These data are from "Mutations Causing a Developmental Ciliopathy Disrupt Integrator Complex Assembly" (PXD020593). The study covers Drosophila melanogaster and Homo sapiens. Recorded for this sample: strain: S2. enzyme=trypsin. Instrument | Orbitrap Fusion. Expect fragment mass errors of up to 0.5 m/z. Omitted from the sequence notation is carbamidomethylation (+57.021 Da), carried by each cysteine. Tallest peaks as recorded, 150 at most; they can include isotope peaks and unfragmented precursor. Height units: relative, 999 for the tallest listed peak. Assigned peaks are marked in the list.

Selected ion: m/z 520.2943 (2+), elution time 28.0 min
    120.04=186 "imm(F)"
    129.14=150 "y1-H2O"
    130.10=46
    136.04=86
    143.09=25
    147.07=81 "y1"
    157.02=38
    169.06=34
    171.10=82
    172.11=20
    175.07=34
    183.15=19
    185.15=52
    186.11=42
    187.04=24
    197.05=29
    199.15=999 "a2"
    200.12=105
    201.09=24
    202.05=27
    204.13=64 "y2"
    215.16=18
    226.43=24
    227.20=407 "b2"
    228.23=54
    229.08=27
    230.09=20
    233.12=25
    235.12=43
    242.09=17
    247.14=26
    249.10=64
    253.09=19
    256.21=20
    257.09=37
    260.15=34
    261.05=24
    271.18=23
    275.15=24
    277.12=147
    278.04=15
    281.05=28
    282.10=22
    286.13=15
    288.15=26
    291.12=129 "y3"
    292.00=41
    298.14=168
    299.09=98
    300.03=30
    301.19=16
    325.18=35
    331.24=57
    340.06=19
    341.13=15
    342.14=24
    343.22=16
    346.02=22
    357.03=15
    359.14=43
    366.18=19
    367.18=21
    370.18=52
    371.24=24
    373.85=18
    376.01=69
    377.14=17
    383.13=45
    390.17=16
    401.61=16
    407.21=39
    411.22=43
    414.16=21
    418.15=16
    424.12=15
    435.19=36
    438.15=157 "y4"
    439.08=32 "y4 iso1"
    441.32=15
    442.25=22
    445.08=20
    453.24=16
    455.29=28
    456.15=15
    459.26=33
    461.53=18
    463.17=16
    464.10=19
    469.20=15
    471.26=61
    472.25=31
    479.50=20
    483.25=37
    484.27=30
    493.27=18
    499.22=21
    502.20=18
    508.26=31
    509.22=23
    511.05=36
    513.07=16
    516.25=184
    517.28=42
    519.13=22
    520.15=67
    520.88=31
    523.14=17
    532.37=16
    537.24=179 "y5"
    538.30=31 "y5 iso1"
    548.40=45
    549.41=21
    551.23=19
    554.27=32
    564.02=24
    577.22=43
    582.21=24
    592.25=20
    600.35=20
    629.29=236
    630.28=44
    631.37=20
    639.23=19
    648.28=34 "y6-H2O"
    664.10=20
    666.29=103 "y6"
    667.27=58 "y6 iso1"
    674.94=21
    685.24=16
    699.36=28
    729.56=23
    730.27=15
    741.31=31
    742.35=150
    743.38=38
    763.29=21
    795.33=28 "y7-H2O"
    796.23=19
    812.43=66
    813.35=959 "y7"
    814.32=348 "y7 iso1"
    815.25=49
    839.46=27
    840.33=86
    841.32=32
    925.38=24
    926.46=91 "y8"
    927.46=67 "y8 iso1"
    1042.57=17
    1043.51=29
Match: LIFEVFSGK [99%]
Elemental formula: C51H78N10O13
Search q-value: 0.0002
Organism: Drosophila melanogaster